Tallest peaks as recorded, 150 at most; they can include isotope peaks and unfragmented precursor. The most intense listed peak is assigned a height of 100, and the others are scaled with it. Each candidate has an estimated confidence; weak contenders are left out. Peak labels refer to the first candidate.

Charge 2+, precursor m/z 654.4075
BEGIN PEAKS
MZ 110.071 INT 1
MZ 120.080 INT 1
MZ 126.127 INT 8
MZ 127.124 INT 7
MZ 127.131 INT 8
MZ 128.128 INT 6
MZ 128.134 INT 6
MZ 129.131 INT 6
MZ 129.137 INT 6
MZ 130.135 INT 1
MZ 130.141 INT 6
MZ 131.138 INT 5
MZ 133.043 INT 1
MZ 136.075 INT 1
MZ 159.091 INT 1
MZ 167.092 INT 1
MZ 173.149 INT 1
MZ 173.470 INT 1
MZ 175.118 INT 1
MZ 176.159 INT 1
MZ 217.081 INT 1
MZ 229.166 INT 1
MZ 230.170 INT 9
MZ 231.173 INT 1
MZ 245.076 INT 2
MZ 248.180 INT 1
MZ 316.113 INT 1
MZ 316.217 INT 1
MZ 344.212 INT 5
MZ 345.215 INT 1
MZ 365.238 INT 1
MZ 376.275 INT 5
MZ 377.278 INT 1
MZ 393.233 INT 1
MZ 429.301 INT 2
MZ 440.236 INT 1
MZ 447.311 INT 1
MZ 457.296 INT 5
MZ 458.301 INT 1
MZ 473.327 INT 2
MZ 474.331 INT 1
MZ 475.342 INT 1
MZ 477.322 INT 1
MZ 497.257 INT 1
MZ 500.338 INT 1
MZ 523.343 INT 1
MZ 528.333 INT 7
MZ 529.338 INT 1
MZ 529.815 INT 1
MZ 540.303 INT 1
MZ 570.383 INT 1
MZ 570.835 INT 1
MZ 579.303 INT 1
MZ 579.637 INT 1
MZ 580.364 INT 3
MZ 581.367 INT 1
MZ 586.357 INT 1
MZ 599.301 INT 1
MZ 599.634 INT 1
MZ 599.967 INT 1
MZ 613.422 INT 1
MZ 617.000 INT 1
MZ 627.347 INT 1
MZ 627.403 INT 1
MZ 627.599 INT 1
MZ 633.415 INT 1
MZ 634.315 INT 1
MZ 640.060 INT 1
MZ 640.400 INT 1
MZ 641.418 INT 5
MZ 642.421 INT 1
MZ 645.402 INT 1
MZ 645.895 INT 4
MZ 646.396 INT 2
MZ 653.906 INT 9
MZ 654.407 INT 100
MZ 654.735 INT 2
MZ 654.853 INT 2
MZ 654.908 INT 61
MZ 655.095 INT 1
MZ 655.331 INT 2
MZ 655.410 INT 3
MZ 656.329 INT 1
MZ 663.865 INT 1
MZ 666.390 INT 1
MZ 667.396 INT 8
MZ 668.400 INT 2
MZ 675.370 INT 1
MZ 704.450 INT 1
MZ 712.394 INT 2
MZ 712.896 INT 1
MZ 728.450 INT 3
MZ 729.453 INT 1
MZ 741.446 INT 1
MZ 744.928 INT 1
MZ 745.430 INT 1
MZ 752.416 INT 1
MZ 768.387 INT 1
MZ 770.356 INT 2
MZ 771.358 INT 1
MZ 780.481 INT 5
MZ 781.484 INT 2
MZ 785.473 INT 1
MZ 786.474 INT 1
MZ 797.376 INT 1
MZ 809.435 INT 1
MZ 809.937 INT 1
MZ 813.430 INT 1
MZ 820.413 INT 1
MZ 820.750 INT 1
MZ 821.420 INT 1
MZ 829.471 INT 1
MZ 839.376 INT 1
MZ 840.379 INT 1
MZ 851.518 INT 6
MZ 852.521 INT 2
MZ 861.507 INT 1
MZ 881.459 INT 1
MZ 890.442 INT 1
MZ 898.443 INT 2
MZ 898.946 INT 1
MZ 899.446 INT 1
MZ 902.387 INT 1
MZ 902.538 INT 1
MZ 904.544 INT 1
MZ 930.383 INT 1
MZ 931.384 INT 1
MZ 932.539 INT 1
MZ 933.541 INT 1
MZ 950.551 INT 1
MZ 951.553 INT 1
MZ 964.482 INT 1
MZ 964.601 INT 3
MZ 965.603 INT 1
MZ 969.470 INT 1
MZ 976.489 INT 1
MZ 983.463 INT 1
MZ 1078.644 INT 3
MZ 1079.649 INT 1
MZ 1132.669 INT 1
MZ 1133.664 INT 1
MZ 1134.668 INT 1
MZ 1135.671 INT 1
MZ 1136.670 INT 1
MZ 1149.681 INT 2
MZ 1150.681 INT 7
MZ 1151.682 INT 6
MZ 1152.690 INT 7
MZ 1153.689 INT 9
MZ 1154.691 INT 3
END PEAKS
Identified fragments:
  376.275 y1 +K(+229.16)
  523.343 y2 +F
  580.364 y3 +G
  667.396 y4 +S
  780.481 y5 +L
  851.518 y6 +A
  964.601 y7 +L
  344.212 b1 +(+229.16)-N
  457.296 b2 +L
  528.333 b3 +A
  641.418 b4 +L
  728.450 b5 +S
  785.473 b6 +G
  932.539 b7 +F
  316.217 a1
  429.301 a2
  500.338 a3
  613.422 a4
  904.544 a7
  645.402 parent-18^2
  645.895 parent-17^2
  654.407 parent^2
  120.080 Imm-F
  230.170 intact tag
  126.127 reporter ion
  127.124 reporter ion
  127.131 reporter ion
  128.128 reporter ion
  128.134 reporter ion
  129.131 reporter ion
  129.137 reporter ion
  130.135 reporter ion
  130.141 reporter ion
  131.138 reporter ion
  231.173 intact tag isotope
  345.215 b1 isotope
  377.278 y1 isotope
  458.301 b2 isotope
  529.338 b3 isotope
  581.367 y3 isotope
  642.421 b4 isotope
  646.396 parent-17^2 isotope
  654.908 parent^2 isotope
  655.410 parent^2 2nd isotope
  668.400 y4 isotope
  729.453 b5 isotope
  781.484 y5 isotope
  786.474 b6 isotope
  852.521 y6 isotope
  933.541 b7 isotope
  965.603 y7 isotope
Match: (+229.16)-NLALSGFK(+229.16)
Certainty: 99%
Calculated monoisotopic mass: 1306.8015 Da
Mass error: -0.8 ppm
Explained intensity: 74%
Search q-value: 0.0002
Protein match: NEDD8-activating enzyme E1 catalytic subunit (CTHT_0057060, G0SCF8)
Residues: 63-70
Neutral mass: 1306.800 Da
Order not fixed by the main ion series: none

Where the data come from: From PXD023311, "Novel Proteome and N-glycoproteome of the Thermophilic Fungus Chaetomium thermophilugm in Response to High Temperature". Source species: Thermochaetoides thermophila. Experimental condition: strain: CGMCC 3.17990; material: mycelium; medium: CCM medium; time: 3 days growth; temperature: 30, 50 and 55 °C mixed in one TMT set; fraction: 10. The proteins had been digested by trypsin. Tandem mass spectra were obtained on Q Exactive Plus by means of HCD fragmentation.